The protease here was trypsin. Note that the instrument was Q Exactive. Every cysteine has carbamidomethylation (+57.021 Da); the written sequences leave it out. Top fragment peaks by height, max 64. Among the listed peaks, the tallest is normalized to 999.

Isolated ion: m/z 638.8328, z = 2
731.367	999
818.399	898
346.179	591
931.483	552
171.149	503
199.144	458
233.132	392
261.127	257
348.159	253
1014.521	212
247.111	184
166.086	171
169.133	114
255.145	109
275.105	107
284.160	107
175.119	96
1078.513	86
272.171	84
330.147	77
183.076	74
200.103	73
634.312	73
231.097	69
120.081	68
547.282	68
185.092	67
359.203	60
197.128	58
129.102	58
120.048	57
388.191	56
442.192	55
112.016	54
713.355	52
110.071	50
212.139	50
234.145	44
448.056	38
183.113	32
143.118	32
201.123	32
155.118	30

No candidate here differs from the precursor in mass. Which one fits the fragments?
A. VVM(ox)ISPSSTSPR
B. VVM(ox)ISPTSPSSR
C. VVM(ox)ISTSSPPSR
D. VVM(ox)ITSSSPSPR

A; VVM(ox)ISPSSTSPR.

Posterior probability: 0.99
Assignments: 171.149 is a(2), 175.119 is y(1), 183.113 is internal IS-H2O, 185.092 is internal SP, 199.144 is b(2), 201.123 is internal IS, 233.132 is internal M(ox)I-CO, 247.111 is internal VM(ox), 255.145 is y(2)-NH3, 261.127 is internal M(ox)I, 272.171 is y(2), 330.147 is internal M(ox)IS-H2O, 346.179 is b(3), 348.159 is internal M(ox)IS, 359.203 is y(3), 547.282 is y(5), 634.312 is y(6), 713.355 is y(7)-H2O, 731.367 is y(7), 818.399 is y(8), 931.483 is y(9), 1014.521 is y(10)-CH4SO, 1078.513 is y(10)